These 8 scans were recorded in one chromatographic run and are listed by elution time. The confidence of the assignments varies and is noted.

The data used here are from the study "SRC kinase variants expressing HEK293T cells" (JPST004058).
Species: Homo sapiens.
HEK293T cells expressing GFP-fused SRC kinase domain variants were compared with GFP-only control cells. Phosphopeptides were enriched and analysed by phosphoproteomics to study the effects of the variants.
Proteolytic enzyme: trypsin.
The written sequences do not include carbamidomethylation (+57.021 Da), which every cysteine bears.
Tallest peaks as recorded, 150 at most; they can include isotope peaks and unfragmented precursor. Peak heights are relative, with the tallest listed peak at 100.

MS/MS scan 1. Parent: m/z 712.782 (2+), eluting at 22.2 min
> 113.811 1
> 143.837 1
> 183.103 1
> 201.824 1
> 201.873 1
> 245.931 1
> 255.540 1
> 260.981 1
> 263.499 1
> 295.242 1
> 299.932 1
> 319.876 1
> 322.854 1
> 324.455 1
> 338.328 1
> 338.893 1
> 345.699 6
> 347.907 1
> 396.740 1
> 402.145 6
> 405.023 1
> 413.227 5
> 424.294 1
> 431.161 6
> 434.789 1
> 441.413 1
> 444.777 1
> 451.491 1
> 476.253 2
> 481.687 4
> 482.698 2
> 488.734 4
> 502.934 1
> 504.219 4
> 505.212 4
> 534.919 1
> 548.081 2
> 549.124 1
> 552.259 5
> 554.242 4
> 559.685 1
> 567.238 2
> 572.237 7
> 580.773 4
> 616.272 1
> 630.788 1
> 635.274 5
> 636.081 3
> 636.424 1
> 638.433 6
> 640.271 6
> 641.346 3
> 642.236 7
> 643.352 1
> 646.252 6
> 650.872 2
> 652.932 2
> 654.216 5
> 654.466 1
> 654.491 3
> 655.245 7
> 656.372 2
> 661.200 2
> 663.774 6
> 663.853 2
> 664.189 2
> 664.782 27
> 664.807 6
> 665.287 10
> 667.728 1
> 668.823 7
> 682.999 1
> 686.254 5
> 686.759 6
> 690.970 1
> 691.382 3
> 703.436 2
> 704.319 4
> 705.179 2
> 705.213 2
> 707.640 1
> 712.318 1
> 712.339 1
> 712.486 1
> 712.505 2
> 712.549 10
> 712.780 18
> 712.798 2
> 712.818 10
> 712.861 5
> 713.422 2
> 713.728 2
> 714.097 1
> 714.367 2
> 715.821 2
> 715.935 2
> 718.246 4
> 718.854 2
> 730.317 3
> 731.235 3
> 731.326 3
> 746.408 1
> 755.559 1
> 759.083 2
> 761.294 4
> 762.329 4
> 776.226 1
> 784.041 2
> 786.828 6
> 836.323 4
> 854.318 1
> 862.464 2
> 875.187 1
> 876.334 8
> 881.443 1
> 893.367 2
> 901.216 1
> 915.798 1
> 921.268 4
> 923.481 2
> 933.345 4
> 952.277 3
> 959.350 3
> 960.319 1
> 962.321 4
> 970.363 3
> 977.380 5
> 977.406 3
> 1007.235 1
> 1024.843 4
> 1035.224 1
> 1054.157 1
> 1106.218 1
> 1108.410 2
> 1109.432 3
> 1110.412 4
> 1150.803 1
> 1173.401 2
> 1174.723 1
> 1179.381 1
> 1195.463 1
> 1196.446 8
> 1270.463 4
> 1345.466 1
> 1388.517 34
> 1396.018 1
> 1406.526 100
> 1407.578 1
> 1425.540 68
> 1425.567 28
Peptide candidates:
1) QTSMTDFY[+79.9663]HSK (medium, 80%)
2) QTSMTDFYHS[+79.9663]K (very low, 5%)
The doubt is over which residue is modified.
Peak labels for the leading candidate: {"431.16": "b4-NH3+", "646.25": "b6-H2O+", "712.78": "parent++", "761.29": "y5+", "876.33": "y6+", "959.35": "y7-H2O+", "977.38": "y7+", "1108.41": "y8+", "1173.40": "b9-H2O+", "1195.46": "y9+"}

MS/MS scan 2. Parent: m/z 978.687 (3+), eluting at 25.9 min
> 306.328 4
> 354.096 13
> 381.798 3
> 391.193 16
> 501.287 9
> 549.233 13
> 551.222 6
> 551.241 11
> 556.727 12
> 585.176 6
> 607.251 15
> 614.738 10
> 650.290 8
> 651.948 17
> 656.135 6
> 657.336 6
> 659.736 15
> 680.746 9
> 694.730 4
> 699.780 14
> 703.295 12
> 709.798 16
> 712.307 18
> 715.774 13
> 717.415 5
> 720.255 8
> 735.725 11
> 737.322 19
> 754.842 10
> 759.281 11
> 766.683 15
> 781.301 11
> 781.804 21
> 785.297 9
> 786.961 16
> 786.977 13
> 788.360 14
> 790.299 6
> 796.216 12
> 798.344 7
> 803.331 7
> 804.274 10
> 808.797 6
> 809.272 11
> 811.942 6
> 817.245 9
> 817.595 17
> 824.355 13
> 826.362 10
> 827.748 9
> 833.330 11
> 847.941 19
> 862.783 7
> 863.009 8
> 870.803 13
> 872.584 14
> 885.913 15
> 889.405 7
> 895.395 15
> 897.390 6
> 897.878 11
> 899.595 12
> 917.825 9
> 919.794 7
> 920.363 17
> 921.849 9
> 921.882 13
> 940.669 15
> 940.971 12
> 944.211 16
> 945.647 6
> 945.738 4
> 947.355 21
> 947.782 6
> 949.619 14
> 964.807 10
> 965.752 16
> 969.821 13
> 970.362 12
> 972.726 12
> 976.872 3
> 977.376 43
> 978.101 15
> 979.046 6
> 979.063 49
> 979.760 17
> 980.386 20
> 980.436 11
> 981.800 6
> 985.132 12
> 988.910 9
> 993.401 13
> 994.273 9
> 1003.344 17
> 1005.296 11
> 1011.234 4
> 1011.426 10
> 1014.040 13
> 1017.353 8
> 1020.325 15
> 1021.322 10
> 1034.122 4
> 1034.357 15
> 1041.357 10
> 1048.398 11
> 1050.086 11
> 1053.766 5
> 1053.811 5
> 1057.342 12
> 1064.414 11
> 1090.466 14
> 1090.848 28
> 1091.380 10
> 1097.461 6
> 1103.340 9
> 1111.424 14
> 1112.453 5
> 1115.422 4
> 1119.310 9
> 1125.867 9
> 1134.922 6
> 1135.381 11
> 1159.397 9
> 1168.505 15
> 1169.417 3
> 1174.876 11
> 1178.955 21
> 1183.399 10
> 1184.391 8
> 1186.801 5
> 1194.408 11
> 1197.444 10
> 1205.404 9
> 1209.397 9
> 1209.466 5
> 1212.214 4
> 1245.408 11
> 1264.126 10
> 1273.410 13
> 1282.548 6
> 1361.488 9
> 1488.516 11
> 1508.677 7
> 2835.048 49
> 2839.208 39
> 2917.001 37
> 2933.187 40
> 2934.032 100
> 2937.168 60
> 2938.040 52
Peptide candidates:
1) RYEPY[+79.9663]GMY[+79.9663]SDDDANSDASSVCSER (very low, 20%)
2) RY[+79.9663]EPY[+79.9663]GMYSDDDANSDASSVCSER (very low, 20%)
3) RY[+79.9663]EPYGMY[+79.9663]SDDDANSDASSVCSER (very low, 10%)
The doubt is over which residue is modified.
Peak labels for the leading candidate: {"391.19": "y3+", "549.23": "y10++", "551.22": "y4+", "650.29": "y5+", "737.32": "y6+", "824.36": "y7+", "895.40": "y8+", "993.40": "y9-NH3+", "1020.33": "b16++", "1090.85": "b18-NH3++", "1097.46": "y10+", "1183.40": "b20-H2O++", "2934.03": "parent+"}

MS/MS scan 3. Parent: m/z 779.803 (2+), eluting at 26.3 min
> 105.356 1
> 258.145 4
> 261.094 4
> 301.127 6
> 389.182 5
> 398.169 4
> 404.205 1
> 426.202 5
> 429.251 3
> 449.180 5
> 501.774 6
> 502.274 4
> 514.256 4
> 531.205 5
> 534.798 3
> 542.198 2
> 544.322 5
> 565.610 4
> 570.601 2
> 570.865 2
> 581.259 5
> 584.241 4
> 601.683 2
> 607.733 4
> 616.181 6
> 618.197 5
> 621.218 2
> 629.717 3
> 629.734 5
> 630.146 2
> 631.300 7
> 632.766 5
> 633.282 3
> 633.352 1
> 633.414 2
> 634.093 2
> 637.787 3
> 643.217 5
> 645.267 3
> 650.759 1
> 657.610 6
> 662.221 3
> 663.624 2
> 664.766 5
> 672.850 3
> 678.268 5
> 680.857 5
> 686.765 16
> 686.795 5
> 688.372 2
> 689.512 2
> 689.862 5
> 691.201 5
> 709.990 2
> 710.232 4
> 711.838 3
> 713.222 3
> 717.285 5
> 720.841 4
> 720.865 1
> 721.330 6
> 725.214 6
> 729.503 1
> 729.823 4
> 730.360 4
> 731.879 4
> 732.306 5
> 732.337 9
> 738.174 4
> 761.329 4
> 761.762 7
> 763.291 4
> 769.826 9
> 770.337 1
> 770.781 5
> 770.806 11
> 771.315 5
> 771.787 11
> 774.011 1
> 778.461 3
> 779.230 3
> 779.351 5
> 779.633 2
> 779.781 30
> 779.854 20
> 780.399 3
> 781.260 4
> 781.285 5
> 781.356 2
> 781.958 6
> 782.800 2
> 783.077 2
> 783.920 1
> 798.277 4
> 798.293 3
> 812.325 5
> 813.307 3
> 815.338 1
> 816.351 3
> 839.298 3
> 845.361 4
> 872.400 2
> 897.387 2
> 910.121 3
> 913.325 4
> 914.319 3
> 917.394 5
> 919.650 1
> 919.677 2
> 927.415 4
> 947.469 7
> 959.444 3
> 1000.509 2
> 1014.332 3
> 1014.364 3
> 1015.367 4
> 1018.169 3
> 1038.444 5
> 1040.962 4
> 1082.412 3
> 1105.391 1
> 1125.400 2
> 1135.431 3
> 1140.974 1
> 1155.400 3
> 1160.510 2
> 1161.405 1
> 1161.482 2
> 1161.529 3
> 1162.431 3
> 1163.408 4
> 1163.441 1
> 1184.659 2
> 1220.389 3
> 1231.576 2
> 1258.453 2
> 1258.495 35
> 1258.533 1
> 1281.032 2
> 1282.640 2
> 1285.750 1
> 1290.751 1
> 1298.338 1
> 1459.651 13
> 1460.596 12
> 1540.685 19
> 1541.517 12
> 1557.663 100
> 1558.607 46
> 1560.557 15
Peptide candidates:
1) GENPFTDS[+79.9663]PEEEK (fairly high, 90%)
Bonds covered: 7 of 12
Peak labels: {"258.15": "y2-H2O+", "398.17": "b4+", "631.30": "y5+", "637.79": "y11-H3PO4++", "678.27": "y11-NH3++", "686.77": "y11++", "761.33": "b7+", "770.81": "parent-H2O++", "798.29": "y6+", "815.34": "y7-H3PO4+", "913.33": "y7+", "1014.36": "y8+", "1015.37": "y8+ isotope", "1160.51": "y10-H3PO4+", "1258.50": "y10+", "1558.61": "parent+"}

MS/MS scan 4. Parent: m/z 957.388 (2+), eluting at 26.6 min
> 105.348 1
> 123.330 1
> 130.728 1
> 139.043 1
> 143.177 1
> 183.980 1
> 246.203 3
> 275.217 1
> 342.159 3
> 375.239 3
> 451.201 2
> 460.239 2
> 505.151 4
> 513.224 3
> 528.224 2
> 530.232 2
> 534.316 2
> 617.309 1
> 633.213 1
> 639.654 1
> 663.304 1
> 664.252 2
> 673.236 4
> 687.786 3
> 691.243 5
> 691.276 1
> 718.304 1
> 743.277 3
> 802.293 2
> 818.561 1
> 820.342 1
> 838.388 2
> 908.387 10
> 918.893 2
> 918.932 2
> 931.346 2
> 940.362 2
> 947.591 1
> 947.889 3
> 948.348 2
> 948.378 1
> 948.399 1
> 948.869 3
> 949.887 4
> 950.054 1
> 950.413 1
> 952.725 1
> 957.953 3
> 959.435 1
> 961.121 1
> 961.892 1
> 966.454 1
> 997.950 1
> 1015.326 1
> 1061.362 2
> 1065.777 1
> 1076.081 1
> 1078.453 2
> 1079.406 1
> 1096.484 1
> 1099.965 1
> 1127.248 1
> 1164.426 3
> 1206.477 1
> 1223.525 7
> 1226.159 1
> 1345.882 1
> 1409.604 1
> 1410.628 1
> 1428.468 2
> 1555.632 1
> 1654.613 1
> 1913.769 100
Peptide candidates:
1) FNY[+79.9663]SVQEESDTCLGGK (fairly high, 90%)
Bonds covered: 4 of 15
Peak labels: {"505.15": "b3+", "617.31": "y6-H2O+", "673.24": "b5-H2O+", "691.24": "b5+", "802.29": "b6-NH3+", "820.34": "y8-NH3+", "908.39": "parent-H3PO4++", "948.35": "b7+", "948.38": "parent-H2O++", "948.87": "parent-NH3++", "1078.45": "y10-NH3+", "1164.43": "b9+", "1206.48": "y11-NH3+", "1223.53": "y11+", "1409.60": "y13+", "1913.77": "parent+"}

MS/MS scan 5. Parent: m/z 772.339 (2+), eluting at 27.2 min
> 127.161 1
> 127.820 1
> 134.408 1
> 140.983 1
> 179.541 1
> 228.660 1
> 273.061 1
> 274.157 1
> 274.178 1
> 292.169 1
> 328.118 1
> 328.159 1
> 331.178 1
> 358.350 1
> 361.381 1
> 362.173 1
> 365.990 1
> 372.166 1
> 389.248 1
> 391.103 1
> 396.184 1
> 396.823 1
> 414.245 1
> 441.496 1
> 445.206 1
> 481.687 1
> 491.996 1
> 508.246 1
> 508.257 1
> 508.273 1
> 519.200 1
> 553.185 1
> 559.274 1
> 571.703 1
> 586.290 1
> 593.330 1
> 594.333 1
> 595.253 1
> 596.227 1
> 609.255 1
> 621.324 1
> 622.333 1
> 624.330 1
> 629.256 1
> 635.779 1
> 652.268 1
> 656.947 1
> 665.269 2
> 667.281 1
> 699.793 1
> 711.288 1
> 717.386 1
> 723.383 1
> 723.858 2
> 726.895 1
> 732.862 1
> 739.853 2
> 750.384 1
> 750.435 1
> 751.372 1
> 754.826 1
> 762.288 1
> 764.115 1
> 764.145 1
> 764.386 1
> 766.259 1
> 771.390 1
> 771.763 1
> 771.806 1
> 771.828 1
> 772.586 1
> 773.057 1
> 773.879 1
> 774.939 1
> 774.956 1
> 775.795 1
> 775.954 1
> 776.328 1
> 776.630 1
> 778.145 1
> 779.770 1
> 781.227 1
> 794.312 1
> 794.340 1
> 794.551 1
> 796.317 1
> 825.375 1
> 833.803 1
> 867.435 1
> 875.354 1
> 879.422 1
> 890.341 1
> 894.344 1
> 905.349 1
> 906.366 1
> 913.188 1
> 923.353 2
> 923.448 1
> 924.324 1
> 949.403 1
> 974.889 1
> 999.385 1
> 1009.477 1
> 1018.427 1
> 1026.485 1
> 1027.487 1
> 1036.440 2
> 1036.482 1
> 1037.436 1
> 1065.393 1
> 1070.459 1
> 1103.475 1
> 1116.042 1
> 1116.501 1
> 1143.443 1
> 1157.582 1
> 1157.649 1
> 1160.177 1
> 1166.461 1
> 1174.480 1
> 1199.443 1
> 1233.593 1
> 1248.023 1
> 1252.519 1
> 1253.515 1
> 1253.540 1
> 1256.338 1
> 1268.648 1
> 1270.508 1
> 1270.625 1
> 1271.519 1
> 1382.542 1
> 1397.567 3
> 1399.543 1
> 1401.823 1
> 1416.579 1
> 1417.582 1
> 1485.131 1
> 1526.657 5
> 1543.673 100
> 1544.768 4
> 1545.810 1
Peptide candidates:
1) KYSEIEEFY[+79.9663]QK (fairly high, 90%)
Bonds covered: 7 of 10
Peak labels: {"274.16": "b2-H2O+", "292.17": "b2+", "362.17": "b3-NH3+", "508.25": "b4+", "593.33": "a5+", "621.32": "b5+", "665.27": "y4+", "699.79": "y10-NH3++", "794.31": "y5+", "879.42": "b7+", "905.35": "y6-H2O+", "923.35": "y6+", "1018.43": "y7-H2O+", "1026.49": "b8+", "1027.49": "b8+ isotope", "1036.44": "y7+", "1037.44": "y7+ isotope", "1252.52": "y9+", "1253.52": "y9+ isotope", "1397.57": "b10+", "1543.67": "parent+"}

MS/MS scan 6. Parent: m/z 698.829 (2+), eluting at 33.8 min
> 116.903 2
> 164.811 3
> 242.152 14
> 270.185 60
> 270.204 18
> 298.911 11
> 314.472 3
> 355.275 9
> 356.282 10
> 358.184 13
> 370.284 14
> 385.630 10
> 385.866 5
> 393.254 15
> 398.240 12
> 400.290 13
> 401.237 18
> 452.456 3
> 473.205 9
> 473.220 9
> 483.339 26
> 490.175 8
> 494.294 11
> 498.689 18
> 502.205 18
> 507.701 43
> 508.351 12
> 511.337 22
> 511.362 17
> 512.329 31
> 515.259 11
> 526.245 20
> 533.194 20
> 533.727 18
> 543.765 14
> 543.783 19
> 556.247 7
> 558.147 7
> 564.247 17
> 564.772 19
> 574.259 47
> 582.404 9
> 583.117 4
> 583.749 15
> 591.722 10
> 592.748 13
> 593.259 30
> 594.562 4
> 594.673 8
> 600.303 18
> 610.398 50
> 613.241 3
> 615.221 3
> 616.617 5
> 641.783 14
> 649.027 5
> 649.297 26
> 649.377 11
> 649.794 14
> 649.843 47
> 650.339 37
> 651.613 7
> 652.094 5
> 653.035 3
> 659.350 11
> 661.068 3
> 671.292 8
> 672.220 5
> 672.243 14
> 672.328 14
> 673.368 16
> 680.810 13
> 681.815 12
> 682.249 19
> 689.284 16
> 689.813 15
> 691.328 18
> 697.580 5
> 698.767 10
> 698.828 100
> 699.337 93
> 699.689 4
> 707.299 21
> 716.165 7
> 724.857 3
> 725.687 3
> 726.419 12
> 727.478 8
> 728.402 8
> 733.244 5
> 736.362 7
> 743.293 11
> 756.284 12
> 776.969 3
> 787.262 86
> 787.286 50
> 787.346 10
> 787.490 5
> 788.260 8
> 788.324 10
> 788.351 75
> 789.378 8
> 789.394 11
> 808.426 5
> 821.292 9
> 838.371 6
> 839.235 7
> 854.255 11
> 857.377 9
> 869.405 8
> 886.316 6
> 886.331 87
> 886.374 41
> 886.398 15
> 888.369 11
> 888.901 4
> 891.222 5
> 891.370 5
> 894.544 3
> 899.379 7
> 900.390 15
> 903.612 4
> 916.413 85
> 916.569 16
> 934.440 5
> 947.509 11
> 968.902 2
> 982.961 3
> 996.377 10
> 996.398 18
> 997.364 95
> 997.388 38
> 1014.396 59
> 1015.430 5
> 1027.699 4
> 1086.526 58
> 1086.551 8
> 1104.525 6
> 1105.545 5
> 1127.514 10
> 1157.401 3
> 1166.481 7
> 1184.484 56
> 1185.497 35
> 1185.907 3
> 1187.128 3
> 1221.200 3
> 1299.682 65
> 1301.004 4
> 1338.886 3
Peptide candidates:
1) VLGIQVDTDGS[+79.9663]GR (fairly high, 95%)
Bonds covered: 7 of 12
Peak labels: {"242.15": "int IQ", "270.19": "b3+", "358.18": "y4-H3PO4+", "385.63": "y7-NH3++", "398.24": "int GIQV", "473.21": "y5-H3PO4+", "494.29": "b5-NH3+", "498.69": "y9-H2O++", "507.70": "y9++", "511.34": "b5+", "515.26": "y10-H3PO4++", "543.77": "y11-H3PO4++", "564.25": "y10++", "574.26": "y6-H3PO4+", "582.40": "a6+", "583.75": "y11-H2O++", "592.75": "y11++", "600.30": "y12-H3PO4++", "610.40": "b6+", "649.30": "y12++", "649.79": "y12++ isotope", "649.84": "parent-H3PO4++", "650.34": "parent-H3PO4++ isotope", "672.24": "y6+", "689.28": "y7-H3PO4+", "689.81": "parent-H2O++", "698.83": "parent++", "787.26": "y7+", "788.35": "y8-H3PO4+", "886.33": "y8+", "916.41": "y9-H3PO4+", "996.38": "y9-H2O+", "997.36": "y9-NH3+", "1014.40": "y9+", "1086.53": "y11-H3PO4+", "1166.48": "y11-H2O+", "1184.48": "y11+", "1185.50": "y11+ isotope"}

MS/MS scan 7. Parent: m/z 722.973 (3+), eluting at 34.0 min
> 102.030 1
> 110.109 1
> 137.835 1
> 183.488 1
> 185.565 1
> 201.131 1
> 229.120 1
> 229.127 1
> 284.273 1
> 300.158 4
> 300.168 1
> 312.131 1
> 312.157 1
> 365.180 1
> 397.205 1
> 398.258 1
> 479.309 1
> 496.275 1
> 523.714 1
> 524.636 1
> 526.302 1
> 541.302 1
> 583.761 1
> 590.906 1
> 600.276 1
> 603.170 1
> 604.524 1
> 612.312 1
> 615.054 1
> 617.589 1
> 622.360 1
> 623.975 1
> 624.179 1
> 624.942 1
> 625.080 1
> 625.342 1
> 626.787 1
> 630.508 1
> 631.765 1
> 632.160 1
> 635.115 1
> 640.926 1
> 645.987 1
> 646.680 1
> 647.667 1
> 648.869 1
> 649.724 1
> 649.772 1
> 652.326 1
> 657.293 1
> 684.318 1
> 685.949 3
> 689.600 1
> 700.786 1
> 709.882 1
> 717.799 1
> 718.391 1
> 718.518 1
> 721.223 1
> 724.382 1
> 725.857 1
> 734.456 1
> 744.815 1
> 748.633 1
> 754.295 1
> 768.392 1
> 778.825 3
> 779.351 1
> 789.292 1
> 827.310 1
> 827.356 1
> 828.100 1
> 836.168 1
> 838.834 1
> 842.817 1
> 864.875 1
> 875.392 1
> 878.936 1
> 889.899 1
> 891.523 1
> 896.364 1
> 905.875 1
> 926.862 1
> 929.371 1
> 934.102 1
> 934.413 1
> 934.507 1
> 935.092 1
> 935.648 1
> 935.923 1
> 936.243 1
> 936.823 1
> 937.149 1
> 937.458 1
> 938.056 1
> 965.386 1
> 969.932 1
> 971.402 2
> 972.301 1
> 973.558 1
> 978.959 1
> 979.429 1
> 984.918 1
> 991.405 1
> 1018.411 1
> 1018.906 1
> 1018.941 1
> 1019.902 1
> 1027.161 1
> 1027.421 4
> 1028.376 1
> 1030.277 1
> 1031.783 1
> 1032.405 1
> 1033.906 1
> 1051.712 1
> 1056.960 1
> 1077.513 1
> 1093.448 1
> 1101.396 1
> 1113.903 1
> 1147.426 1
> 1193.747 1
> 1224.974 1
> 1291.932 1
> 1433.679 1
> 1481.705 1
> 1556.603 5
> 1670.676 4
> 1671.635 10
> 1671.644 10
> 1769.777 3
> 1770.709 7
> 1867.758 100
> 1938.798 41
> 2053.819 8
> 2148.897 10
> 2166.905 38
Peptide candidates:
1) LDAPVDY[+79.9663]FY[+79.9663]RPETQHR (fairly high, 90%)
Bonds covered: 8 of 15
Peak labels: {"229.12": "b2+", "300.16": "b3+", "312.16": "int PVD", "397.21": "b4+", "496.28": "b5+", "583.76": "y8++", "652.33": "y5-H2O+", "657.29": "y9++", "827.31": "y11-H2O++", "1018.41": "y15-H2O++", "1018.91": "y15-H2O++ isotope", "1027.42": "y15++", "1556.60": "y10+", "1671.64": "y11+", "1770.71": "y12+", "1867.76": "y13+", "1938.80": "y14+", "2053.82": "y15+", "2166.91": "parent+"}

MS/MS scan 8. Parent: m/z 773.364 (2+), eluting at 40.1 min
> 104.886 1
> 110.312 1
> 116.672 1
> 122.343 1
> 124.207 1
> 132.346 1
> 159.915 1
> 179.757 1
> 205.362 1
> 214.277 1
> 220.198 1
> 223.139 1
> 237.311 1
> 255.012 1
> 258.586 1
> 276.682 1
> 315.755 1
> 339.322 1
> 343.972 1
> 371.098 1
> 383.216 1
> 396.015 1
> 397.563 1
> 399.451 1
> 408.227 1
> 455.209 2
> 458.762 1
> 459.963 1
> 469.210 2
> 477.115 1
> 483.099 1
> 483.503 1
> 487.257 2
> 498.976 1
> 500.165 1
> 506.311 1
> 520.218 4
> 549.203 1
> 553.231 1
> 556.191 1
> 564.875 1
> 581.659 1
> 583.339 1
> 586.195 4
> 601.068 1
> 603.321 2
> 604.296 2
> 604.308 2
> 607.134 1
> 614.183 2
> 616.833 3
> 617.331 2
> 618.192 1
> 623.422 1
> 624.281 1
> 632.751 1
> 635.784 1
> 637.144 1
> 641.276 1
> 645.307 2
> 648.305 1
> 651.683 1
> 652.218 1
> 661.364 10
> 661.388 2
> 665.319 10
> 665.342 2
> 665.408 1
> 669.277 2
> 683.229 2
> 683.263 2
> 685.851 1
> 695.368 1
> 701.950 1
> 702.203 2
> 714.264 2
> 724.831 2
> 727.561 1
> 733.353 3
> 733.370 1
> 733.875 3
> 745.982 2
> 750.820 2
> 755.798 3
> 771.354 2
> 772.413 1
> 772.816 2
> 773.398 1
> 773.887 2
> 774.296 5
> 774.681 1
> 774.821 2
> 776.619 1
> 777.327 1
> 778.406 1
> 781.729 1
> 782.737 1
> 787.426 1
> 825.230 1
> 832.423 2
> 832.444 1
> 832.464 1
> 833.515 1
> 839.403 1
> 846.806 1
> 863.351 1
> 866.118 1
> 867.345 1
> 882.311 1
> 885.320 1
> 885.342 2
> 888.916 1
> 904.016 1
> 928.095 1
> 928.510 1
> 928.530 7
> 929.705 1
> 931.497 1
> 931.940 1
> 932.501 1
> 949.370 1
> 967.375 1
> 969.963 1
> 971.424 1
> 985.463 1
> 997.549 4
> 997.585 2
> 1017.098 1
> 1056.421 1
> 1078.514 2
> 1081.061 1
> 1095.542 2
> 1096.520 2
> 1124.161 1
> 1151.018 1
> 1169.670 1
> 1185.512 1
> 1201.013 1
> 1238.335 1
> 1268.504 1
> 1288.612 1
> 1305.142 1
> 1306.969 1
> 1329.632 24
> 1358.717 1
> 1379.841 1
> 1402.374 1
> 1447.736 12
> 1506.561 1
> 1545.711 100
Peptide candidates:
1) SEPHS[+79.9663]PGIPEIFR (fairly high, 90%)
Bonds covered: 4 of 12
Peak labels: {"487.26": "int PEIF", "520.22": "b5-H3PO4+", "556.19": "int PHS[+79.9663]PG", "618.19": "b5+", "661.36": "y5+", "665.32": "y11++", "669.28": "int PHS[+79.9663]PGI", "867.35": "b8-H2O+", "885.34": "b8+", "928.53": "y8+", "997.55": "y9-H3PO4+", "1078.51": "y9-NH3+", "1095.54": "y9+", "1329.63": "y11+", "1545.71": "parent+"}